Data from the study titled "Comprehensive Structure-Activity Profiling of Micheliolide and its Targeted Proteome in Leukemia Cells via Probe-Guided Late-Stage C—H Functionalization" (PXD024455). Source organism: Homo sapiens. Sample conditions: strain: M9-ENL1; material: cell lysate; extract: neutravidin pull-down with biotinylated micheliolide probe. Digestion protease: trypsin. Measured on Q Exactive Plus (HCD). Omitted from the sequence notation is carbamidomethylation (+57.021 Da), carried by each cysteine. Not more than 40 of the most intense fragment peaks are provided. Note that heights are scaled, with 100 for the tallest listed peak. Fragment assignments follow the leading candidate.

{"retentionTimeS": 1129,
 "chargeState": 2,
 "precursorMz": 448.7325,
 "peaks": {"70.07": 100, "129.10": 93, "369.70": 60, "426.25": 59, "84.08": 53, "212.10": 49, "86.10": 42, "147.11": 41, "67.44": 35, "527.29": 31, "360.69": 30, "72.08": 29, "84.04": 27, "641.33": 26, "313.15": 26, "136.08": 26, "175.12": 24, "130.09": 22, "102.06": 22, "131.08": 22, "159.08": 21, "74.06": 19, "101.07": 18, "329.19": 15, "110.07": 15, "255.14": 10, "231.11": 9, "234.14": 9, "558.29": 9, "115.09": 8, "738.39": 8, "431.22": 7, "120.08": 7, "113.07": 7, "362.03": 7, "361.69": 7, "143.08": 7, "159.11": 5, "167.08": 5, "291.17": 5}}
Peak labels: {"y1": 175.12, "y3": 329.19, "y4": 426.25, "y5": 527.29, "y6": 641.33, "y7": 738.39, "y7(2+)": 369.70, "b2": 159.08, "y5-H2O(2+)": 255.14, "y7-H2O(2+)": 360.69, "a2": 131.08, "int. PNT": 313.15, "imm. P": 70.07, "imm. T": 74.06}
Candidate sequences:
1. ASPNTPPGR (prob. 0.99)
Mass error: -0.8 ppm
Matched intensity: 44%
Protein match: Stalled ribosome sensor GCN1 (GCN1, Q92616)
Observed mass: 895.450 Da
Order not shown by the fragments: A1-S2, P7-G8